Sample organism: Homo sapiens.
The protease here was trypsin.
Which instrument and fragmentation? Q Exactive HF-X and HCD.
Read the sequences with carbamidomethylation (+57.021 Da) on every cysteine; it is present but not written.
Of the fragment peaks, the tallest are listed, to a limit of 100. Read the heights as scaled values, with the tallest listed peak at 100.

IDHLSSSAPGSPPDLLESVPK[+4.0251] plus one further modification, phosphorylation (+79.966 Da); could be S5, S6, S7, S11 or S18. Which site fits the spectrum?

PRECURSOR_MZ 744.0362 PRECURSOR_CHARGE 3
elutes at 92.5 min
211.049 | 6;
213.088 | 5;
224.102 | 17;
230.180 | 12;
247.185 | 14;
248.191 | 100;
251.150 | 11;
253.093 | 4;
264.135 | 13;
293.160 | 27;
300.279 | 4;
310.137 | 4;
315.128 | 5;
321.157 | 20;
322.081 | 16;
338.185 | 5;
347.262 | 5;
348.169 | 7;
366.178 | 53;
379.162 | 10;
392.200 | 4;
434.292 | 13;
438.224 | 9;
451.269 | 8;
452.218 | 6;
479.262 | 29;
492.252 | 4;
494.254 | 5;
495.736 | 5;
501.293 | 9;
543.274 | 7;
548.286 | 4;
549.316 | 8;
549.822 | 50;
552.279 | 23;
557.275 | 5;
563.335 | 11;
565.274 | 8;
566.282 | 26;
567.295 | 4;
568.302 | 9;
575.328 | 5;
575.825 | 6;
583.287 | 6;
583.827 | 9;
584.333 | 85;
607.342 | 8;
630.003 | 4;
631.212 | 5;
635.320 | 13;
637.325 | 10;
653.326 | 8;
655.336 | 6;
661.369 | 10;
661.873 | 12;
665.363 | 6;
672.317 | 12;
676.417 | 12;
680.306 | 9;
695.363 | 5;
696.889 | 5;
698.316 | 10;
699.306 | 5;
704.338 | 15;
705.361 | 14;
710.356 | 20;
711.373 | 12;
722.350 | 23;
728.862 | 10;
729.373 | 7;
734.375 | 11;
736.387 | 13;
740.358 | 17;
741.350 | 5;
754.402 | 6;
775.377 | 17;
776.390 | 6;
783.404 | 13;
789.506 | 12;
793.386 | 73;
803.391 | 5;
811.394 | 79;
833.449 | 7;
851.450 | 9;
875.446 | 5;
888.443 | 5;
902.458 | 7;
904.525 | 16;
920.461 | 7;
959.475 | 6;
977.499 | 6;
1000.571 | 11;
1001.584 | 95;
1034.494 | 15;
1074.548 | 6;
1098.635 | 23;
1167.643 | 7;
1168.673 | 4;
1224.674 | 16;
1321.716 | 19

The modification is placed on S11, which gives IDHLSSSAPGS[+79.9663]PPDLLESVPK[+4.0251]. Looking at y13++ at 710.356, b7 at 740.358 and b8 at 811.394, the match is with S11, not with S7. Localization to S11 is in line with y13++ at 710.356, b7 at 740.358 and b8 at 811.394; localization to S6 is not. With the modification on S11 there is a fit to y13++ at 710.356, b7 at 740.358 and b8 at 811.394; with it on S5 there is not.

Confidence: 99%
Assigned peaks: int PD at 213.088, y2-H2O at 230.180, y2 at 248.191, int HL at 251.150, int DH at 253.093, int PPD at 310.137, int PGS[+79.9663] at 322.081, a3 at 338.185, y3 at 347.262, b3-H2O at 348.169, b3 at 366.178, y4 at 434.292, a4 at 451.269, b4 at 479.262, y9++ at 501.293, b5-H2O at 548.286, y10++ at 549.822, y5 at 563.335, int PDLLE at 568.302, y11-H3PO4++ at 584.333, int PGS[+79.9663]PPD at 631.212, b6-H2O at 635.320, b6 at 653.326, y13-H3PO4++ at 661.369, y13-H3PO4++ M+1 at 661.873, b14-H3PO4++ at 672.317, y6 at 676.417, y14-H3PO4++ at 696.889, y13++ at 710.356, prec-H3PO4+++ at 711.373, b7-H2O at 722.350, b15-H3PO4++ at 728.862, b7 at 740.358, a8 at 783.404, y7 at 789.506, b8-H2O at 793.386, b8 at 811.394, y8 at 904.525, y9 at 1001.584, b11-H3PO4 at 1034.494, y10 at 1098.635, y12-H3PO4 at 1224.674